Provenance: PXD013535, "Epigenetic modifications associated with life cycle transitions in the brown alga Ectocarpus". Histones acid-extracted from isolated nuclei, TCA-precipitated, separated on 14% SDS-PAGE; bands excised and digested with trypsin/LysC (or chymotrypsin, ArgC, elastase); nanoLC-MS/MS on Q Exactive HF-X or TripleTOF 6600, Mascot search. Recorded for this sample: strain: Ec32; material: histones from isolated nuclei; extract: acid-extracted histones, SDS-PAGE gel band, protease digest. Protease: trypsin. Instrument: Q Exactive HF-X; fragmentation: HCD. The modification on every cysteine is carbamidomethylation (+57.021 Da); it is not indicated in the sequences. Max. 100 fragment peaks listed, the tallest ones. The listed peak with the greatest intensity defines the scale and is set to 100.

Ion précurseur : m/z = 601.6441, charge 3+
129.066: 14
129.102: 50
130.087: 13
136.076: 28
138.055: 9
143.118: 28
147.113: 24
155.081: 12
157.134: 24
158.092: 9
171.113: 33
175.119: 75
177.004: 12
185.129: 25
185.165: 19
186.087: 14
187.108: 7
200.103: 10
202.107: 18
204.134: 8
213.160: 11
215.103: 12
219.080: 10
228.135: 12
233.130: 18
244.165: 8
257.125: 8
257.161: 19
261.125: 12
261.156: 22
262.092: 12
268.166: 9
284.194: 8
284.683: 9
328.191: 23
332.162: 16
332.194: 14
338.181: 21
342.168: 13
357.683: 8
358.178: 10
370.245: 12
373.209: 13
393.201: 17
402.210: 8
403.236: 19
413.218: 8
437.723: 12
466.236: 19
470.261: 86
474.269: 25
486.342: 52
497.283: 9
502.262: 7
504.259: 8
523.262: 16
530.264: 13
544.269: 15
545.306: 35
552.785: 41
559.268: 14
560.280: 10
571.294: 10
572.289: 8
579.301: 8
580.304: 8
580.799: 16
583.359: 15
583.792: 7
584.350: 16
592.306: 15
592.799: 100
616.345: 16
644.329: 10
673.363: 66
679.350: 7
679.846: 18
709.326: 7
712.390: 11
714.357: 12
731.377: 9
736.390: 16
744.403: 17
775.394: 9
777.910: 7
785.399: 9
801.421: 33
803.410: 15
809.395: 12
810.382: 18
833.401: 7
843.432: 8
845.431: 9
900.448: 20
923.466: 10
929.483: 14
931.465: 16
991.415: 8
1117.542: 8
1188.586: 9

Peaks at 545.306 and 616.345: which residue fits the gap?
The peaks are 71.039 apart, matching alanine (A) with residue mass 71.037.

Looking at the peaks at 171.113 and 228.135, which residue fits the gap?
Gap of 57.022 observed, consistent with residue mass 57.021 for glycine (G).

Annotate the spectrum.
y1-H2O 129.102, y1-NH3 130.087, a2 143.118, y1 147.113, b2 171.113, internal-GGA 186.087, y2-NH3 187.108, internal-GAA 200.103, y2 204.134, b3 228.135, internal-GGAA 257.125, y3 261.156, y4 332.194, y5 403.236, y6 474.269, y7 545.306, b7 560.280, y8 616.345, y9 673.363, b9-H2O 714.357, y10 744.403, b10-H2O 785.399, y11 801.421, b10 803.410, y23-H2O^2 843.432, y13 929.483, b12 931.465

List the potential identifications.
VAGFGGAATAAGAGAGAAAAAGGK
Estimated probability: 99%